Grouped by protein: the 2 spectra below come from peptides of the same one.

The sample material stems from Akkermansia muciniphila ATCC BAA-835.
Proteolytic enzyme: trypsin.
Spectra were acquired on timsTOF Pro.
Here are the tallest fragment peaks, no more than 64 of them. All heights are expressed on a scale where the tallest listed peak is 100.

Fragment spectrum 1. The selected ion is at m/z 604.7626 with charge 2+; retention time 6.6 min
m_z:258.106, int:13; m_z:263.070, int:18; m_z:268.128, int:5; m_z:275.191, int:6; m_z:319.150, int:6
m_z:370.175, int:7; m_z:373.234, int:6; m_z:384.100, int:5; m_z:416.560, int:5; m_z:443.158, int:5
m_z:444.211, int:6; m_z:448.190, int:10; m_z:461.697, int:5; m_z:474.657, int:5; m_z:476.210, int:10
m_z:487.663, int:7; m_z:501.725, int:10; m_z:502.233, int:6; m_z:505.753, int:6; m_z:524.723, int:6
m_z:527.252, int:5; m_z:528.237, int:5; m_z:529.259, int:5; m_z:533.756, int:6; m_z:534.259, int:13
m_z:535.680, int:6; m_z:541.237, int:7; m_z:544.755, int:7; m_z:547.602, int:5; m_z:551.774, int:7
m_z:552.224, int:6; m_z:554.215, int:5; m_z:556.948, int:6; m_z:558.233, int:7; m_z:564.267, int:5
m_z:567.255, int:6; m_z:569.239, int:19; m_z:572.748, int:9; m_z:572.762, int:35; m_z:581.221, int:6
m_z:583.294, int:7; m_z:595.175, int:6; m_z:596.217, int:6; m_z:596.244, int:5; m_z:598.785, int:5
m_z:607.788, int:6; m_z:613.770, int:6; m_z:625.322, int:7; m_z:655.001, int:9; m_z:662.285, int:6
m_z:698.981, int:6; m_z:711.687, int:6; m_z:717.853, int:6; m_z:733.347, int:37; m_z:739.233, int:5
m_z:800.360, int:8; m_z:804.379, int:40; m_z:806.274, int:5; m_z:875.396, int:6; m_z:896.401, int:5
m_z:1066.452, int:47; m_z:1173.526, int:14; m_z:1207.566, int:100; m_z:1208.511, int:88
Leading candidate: AADM[+15.9949]AENSEVR
Est. probability: 0.99
Marked peaks:
258.11	b3
444.21	y8-64^2
476.21	y8^2
524.72	y9-18^2
569.24	y10^2
572.76	precursor-64^2
596.24	precursor-17^2
733.35	y6
804.38	y7
1066.45	y9
1208.51	precursor

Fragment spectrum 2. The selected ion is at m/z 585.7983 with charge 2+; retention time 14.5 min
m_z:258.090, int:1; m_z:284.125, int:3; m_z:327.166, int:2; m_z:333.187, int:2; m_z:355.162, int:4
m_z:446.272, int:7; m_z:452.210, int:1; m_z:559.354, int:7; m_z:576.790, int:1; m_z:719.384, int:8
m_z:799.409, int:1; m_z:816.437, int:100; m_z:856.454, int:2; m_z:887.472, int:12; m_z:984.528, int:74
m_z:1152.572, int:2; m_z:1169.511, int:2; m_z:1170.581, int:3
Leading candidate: GEPAPC[+57.0215]ILTGR
Est. probability: 0.99
Marked peaks:
258.09	PC[+57.0215] internal
284.13	b3
327.17	a4
333.19	y3
355.16	b4
446.27	y4
452.21	b5
559.35	y5
576.79	precursor-18^2
719.38	y6
799.41	y7-17
816.44	y7
887.47	y8
984.53	y9

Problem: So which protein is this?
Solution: Proline--tRNA ligase (proS, B2UL92).

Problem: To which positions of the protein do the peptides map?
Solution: AADMAENSEVR (25-35), GEPAPCILTGR (484-494).

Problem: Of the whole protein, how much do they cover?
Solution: The peptides include 22 of the 506 residues of the protein (4%).